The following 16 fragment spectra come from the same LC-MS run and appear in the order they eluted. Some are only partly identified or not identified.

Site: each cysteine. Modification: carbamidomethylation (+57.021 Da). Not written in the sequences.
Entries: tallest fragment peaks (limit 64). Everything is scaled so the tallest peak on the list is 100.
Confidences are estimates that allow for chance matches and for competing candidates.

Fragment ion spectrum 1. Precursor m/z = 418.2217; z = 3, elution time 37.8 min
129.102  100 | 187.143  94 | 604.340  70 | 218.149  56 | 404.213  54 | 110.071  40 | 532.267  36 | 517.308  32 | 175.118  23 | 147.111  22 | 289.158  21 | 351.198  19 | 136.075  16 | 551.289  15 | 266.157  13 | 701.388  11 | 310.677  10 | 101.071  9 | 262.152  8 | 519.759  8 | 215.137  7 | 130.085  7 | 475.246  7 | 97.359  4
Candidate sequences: {"TIKGYGTGAGEAK": "secure, 99%"}
Modified residues: none; Elemental formula: C54H89N15O19; Monoisotopic mass: 1251.6459 Da; Explained intensity: 60%; Organism: Pseudomonas putida; Residues whose order the peaks leave open: T1-I2, K3-T7, G10-E11
Peak labels: 129.102 = y1-H2O, 130.085 = y1-NH3, 136.075 = immonium Y, 147.111 = y1, 187.143 = a2, 215.137 = b2, 218.149 = y2, 404.213 = y4, 475.246 = y5, 519.759 = y11^2+, 532.267 = y6

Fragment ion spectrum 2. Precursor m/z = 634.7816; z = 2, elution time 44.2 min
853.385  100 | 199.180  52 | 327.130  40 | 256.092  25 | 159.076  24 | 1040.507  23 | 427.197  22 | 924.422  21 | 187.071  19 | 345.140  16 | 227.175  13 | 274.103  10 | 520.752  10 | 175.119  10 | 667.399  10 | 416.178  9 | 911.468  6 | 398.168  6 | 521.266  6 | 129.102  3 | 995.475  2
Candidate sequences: {"DASAAPACGYASK": "probable, 90%"}
Modified residues: only the fixed ones; Elemental formula: C52H81N15O20S; Monoisotopic mass: 1267.5503 Da; Explained intensity: 69%; Organism: Pseudomonas putida; Residues whose order the peaks leave open: D1-A2, P6-K13
Peak labels: 129.102 = y1-H2O, 159.076 = a2, 187.071 = b2, 256.092 = b3-H2O, 274.103 = b3, 327.130 = b4-H2O, 345.140 = b4, 398.168 = b5-H2O, 416.178 = b5, 427.197 = y8^2+, 853.385 = y8, 924.422 = y9

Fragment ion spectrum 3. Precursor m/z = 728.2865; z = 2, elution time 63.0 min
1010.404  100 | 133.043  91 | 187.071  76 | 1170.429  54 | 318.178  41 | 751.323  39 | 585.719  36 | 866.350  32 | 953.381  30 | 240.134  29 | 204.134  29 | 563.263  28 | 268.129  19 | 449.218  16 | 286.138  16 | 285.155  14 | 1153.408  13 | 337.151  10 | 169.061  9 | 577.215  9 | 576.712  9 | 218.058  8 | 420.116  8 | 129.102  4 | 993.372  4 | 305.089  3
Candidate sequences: {"EGVCGSDGMNMNGK": "secure, 99%"}
Modified residues: only the fixed ones; Elemental formula: C54H90N18O23S3; Monoisotopic mass: 1454.5588 Da; Explained intensity: 93%; Organism: Pseudomonas putida; Residues whose order the peaks leave open: E1-G2, G8-M9, G13-K14
Peak labels: 129.102 = y1-H2O, 133.043 = immonium C(cam), 169.061 = b2-H2O, 187.071 = b2, 204.134 = y2, 218.058 = int CG, 268.129 = b3-H2O, 286.138 = b3, 305.089 = int CGS, 318.178 = y3, 420.116 = int CGSD, 449.218 = y4, 563.263 = y5, 576.712 = y11-H2O^2+, 577.215 = y11-H2O^2+ isotope, 585.719 = y11^2+, 751.323 = y7, 866.350 = y8, 953.381 = y9, 993.372 = y10-NH3, 1010.404 = y10, 1153.408 = y11-NH3, 1170.429 = y11

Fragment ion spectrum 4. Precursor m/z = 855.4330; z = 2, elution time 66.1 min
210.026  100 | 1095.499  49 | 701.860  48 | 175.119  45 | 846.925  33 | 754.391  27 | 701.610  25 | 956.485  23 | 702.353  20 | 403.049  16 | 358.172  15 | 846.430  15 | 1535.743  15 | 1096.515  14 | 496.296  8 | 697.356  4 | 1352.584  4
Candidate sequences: {"VVNVRDASDEEIAHR": "uncertain, 60%"}
Peak labels: 175.119 = y1, 496.296 = y4, 754.391 = y6, 846.430 = precursor-H2O^2+, 846.925 = precursor-NH3^2+, 956.485 = b9, 1535.743 = b14

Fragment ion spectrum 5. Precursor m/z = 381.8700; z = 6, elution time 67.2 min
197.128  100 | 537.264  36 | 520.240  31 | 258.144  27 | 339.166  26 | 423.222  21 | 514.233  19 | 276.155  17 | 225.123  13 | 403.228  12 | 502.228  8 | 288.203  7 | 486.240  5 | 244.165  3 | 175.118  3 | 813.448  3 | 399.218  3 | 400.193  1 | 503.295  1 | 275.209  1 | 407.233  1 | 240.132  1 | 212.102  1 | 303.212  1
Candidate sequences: {"RDQNYPGAIAIHHPNVAEKR": "probable, 90%"}
Modified residues: none; Elemental formula: C99H156N34O29; Monoisotopic mass: 2285.1777 Da; Explained intensity: 10%; Organism: Achromobacter lyticus; Residues whose order the peaks leave open: R1-Q3, Y5-H13, P14-V16, A17-E18
Peak labels: 175.118 = y1, 303.212 = y2, 400.193 = b3, 407.233 = y7^2+, 486.240 = a4, 503.295 = y4, 514.233 = b4, 813.448 = y7

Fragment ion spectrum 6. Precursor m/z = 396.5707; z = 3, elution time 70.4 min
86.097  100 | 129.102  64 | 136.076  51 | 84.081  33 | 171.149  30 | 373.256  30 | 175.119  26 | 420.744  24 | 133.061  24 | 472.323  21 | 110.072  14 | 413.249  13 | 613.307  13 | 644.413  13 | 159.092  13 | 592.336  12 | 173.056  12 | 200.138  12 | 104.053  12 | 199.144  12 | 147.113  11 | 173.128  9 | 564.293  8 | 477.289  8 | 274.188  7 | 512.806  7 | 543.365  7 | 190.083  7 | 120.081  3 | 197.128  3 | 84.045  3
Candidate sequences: {"KGQVMTAVVVR": "secure, 99%"}
Modified residues: none; Elemental formula: C51H94N16O14S; Monoisotopic mass: 1186.6856 Da; Explained intensity: 27%; Organism: Pseudomonas putida; Residues whose order the peaks leave open: K1-V4
Peak labels: 84.045 = immonium Q-NH3, 84.081 = immonium K-NH3, 104.053 = immonium M, 175.119 = y1, 274.188 = y2, 373.256 = y3, 413.249 = b4, 472.323 = y4, 543.365 = y5, 644.413 = y6

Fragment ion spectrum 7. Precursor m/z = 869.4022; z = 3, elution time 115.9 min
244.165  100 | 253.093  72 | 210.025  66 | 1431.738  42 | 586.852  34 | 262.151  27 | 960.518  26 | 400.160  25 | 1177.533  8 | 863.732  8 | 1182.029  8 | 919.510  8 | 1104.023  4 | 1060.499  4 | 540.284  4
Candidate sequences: {"DHFNTTSYQTTHLNGGAIMGTDPK": "uncertain, 60%"}
Peak labels: 244.165 = y2, 253.093 = b2, 400.160 = b3, 863.732 = precursor-NH3^3+, 1060.499 = y11, 1104.023 = y21^2+, 1182.029 = b22^2+

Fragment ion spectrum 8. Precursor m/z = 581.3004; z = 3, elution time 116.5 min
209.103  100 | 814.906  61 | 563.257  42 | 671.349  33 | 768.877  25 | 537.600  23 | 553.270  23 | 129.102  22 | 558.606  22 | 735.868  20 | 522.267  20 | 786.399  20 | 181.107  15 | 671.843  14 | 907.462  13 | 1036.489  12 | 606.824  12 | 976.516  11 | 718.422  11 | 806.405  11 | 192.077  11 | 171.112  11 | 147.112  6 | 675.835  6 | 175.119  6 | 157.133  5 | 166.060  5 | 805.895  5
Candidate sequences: {"LGTEEICTRLDGLHK": "probable, 90%"}
Modified residues: only the fixed ones; Elemental formula: C73H124N22O25S; Monoisotopic mass: 1740.8829 Da; Explained intensity: 33%; Organism: Pseudomonas putida; Residues whose order the peaks leave open: I6-H14
Peak labels: 129.102 = y1-H2O, 147.112 = y1, 171.112 = b2, 606.824 = y10^2+, 671.349 = y11^2+, 735.868 = y12^2+, 786.399 = y13^2+, 805.895 = y14-H2O^2+, 814.906 = y14^2+

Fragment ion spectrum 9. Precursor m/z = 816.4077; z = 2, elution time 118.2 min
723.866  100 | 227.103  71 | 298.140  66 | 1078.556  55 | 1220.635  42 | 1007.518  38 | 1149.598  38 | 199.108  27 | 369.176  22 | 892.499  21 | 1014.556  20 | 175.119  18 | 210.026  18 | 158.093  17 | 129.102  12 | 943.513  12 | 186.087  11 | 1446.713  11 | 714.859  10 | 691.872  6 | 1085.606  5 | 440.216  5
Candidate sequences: {"NAPEAAADTTM(+15.99)AALLR": "probable, 90%"}
Modified residues: oxidation on M11; Elemental formula: C67H114N20O25S; Monoisotopic mass: 1630.7985 Da; Explained intensity: 92%; Organism: Pseudomonas putida; Residues whose order the peaks leave open: N1-A2, P3-E4, T9-L15
Peak labels: 158.093 = a2, 175.119 = y1, 186.087 = b2, 199.108 = int PE-CO, 227.103 = int PE, 298.140 = int APE, 369.176 = int APEA, 440.216 = int PEAAA, 691.872 = y14-CH4SO^2+, 714.859 = y14-H2O^2+, 723.866 = y14^2+, 892.499 = y8, 1007.518 = y9, 1014.556 = y10-CH4SO, 1078.556 = y10, 1149.598 = y11, 1220.635 = y12, 1446.713 = y14

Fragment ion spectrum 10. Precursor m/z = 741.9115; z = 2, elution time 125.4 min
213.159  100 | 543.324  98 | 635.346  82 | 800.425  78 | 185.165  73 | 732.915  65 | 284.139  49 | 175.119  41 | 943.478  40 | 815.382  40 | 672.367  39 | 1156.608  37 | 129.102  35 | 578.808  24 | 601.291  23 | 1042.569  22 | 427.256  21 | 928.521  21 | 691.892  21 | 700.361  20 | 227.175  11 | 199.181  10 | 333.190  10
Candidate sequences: {"LLEALKDVPEAER": "secure, 99%"}
Modified residues: none; Elemental formula: C65H111N17O22; Monoisotopic mass: 1481.8090 Da; Explained intensity: 28%; Organism: Pseudomonas putida; Residues whose order the peaks leave open: E3-A4, P9-E12
Peak labels: 175.119 = y1, 199.181 = a2, 227.175 = b2, 427.256 = b4, 601.291 = y5, 700.361 = y6, 732.915 = precursor-H2O^2+, 815.382 = y7, 943.478 = y8

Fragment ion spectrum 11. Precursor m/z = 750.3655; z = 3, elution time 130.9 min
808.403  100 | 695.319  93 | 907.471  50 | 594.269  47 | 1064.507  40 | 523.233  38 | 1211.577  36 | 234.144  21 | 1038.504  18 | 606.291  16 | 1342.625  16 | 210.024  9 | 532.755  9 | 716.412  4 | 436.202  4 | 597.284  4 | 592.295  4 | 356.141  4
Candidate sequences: {"ASVPHQQSTGAFMVLTASSDSK": "probable, 90%"}
Modified residues: none; Elemental formula: C95H153N27O34S; Monoisotopic mass: 2248.0794 Da; Explained intensity: 96%; Organism: Pseudomonas putida; Residues whose order the peaks leave open: A1-A11, S19-D20, S21-K22
Peak labels: 234.144 = y2, 436.202 = y4, 523.233 = y5, 532.755 = b11^2+, 594.269 = y6, 597.284 = b12-H2O^2+, 606.291 = b12^2+, 695.319 = y7, 808.403 = y8, 907.471 = y9, 1038.504 = y10, 1064.507 = b11, 1211.577 = b12, 1342.625 = b13

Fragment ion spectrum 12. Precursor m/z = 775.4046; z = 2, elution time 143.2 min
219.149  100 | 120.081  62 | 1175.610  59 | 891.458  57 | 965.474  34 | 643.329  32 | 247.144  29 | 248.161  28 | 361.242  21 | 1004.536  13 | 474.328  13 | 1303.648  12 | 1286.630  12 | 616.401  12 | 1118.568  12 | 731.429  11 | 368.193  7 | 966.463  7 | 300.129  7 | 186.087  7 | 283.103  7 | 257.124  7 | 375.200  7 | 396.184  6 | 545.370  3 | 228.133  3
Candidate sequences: {"FVQGNICDAALLTK": "secure, 99%"}
Modified residues: only the fixed ones; Elemental formula: C68H112N18O21S; Monoisotopic mass: 1548.7970 Da; Explained intensity: 88%; Organism: Pseudomonas putida; Residues whose order the peaks leave open: F1-V2, T13-K14
Peak labels: 120.081 = immonium F, 186.087 = int QG, 219.149 = a2, 228.133 = int VQ, 247.144 = b2, 248.161 = y2, 300.129 = int QGN, 361.242 = y3, 375.200 = b3, 474.328 = y4, 545.370 = y5, 616.401 = y6, 643.329 = y12-H2O^2+, 731.429 = y7, 891.458 = y8, 1004.536 = y9, 1118.568 = y10, 1175.610 = y11, 1286.630 = y12-NH3, 1303.648 = y12

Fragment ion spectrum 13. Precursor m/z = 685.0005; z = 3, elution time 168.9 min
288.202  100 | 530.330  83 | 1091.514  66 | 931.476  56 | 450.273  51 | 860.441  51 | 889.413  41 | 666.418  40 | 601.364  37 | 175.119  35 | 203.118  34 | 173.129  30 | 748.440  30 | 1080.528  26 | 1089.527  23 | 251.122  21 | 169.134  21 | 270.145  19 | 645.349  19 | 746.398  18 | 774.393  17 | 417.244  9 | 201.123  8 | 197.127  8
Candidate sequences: {"SSIEGVEFICANTDAQALK": "probable, 90%"}
Modified residues: only the fixed ones; Elemental formula: C87H141N23O32S; Monoisotopic mass: 2051.9834 Da; Explained intensity: 37%; Organism: Pseudomonas putida; Residues whose order the peaks leave open: S1-I9, A15-K19
Peak labels: 270.145 = b3-H2O, 530.330 = y5, 645.349 = y6, 746.398 = y7, 860.441 = y8, 931.476 = y9, 1091.514 = y10

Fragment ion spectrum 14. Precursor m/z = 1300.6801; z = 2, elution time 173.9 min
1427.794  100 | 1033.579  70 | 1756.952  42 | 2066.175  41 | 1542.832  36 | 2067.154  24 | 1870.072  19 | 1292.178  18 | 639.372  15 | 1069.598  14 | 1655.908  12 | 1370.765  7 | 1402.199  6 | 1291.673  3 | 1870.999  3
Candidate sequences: {"MNSMAPVITIDGPSGSGKGTVAGLIAR": "probable, 90%"}
Modified residues: none; Elemental formula: C110H190N32O36S2; Monoisotopic mass: 2599.3462 Da; Explained intensity: 88%; Organism: Pseudomonas putida; Residues whose order the peaks leave open: M1-A5, P6-V7, P13-R27
Peak labels: 639.372 = int PVITID, 1033.579 = y22^2+, 1291.673 = precursor-H2O^2+, 1292.178 = precursor-NH3^2+, 1370.765 = y15, 1427.794 = y16, 1542.832 = y17, 1655.908 = y18, 1756.952 = y19, 1870.072 = y20, 2066.175 = y22

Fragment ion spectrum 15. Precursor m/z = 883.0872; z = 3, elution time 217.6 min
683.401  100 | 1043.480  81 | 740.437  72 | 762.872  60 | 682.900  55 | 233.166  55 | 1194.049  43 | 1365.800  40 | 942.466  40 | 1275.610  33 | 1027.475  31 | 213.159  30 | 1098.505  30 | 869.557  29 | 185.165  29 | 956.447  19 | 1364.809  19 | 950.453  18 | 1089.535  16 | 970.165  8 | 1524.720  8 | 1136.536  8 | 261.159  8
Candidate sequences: {"IFDSVWDTLGTHGEFPYAATTYR": "probable, 90%"}
Modified residues: none; Elemental formula: C123H171N29O37; Monoisotopic mass: 2646.2391 Da; Explained intensity: 36%; Organism: Pseudomonas putida; Residues whose order the peaks leave open: I1-F2, S4-V5, D7-H12, G13-E14, P16-R23
Peak labels: 233.166 = a2, 261.159 = b2, 942.466 = y8, 950.453 = y17^2+, 1043.480 = y18^2+, 1089.535 = y9, 1136.536 = y20^2+, 1194.049 = y21^2+, 1275.610 = y11

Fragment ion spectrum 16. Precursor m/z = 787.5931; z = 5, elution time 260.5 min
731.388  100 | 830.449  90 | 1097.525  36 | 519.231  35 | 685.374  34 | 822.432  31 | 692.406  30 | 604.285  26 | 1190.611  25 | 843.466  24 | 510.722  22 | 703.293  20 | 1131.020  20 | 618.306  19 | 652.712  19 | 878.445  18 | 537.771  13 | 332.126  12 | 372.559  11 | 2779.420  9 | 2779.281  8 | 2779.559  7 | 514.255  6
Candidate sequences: {"AMEETFGVTAAVAAAGPAAAAAVVEEQTEFNVVLVEAGDK": "uncertain, 60%"}
Peak labels: 332.126 = b3, 519.231 = y5, 618.306 = y6, 731.388 = y7, 830.449 = y8, 1190.611 = y11

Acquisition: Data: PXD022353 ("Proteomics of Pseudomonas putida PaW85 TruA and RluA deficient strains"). Taxon: Pseudomonas putida KT2440. The digest was prepared with trypsin. Instrument of acquisition: LTQ Orbitrap XL.